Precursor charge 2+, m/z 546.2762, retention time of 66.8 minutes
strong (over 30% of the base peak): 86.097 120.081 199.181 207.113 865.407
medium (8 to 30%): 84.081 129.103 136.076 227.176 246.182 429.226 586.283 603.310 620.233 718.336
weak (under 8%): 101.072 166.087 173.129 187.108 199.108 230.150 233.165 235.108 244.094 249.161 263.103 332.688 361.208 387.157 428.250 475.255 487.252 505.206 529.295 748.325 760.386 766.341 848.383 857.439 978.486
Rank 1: SFPTTKTYF, fairly high
Formula: C53H74N10O15
Theoretical neutral mass: 1090.5335 Da
Mass error: +4.0 ppm
Share of listed intensity explained: 25%
Identified fragments:
ion	m/z
y1	166.09
y6	760.39
y7	857.44
y7++	429.23
b2	235.11
a2	207.11
int PTTK	428.25
int PTTKT	529.30
imm K-NH3	84.08
imm F	120.08
imm Y	136.08

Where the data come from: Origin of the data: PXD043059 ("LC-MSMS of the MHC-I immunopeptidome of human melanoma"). The specimen is from Homo sapiens. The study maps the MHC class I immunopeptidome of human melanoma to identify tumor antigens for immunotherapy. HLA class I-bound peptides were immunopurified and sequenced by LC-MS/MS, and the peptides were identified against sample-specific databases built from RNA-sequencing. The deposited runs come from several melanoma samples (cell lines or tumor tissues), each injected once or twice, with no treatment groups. Experimental condition: extract: MHC class I immunoprecipitated peptides. The experiment did not involve protease digestion of the sample. MS/MS acquired on orbitrap.